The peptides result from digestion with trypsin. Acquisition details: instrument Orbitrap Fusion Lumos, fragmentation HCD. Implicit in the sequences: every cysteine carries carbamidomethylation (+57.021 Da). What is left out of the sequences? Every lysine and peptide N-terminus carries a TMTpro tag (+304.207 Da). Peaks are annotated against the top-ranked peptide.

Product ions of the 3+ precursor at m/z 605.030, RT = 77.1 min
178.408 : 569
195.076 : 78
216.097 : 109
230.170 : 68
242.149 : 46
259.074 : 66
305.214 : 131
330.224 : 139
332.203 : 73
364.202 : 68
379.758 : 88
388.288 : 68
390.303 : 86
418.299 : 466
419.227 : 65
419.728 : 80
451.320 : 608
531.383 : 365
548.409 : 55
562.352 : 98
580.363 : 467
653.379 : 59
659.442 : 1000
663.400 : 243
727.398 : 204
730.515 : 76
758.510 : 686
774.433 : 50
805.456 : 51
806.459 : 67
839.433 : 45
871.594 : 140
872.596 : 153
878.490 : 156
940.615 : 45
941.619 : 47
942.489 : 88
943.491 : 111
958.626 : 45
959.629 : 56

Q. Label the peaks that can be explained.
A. {"659.442": "b3", "758.510": "b4", "451.320": "y1", "580.363": "y2", "418.299": "b1", "531.383": "b2", "663.400": "y3-CH4SO", "727.398": "y3", "878.490": "y5-CH4SO", "872.596": "b5 isotope", "871.594": "b5", "305.214": "intact tag", "216.097": "internal SQ", "562.352": "y2-H2O", "942.489": "y5", "390.303": "a1", "730.515": "a4", "332.203": "y3-CH4SO++", "364.202": "y3++", "419.227": "y4-H2O++", "941.619": "b6-H2O isotope", "242.149": "internal LQ", "958.626": "b6", "940.615": "b6-H2O"}

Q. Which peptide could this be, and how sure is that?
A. ILQVLSQM(ox)EK (99%)

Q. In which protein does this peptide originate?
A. Aspartate aminotransferase, cytoplasmic (GOT1, P17174), residues 281 to 290.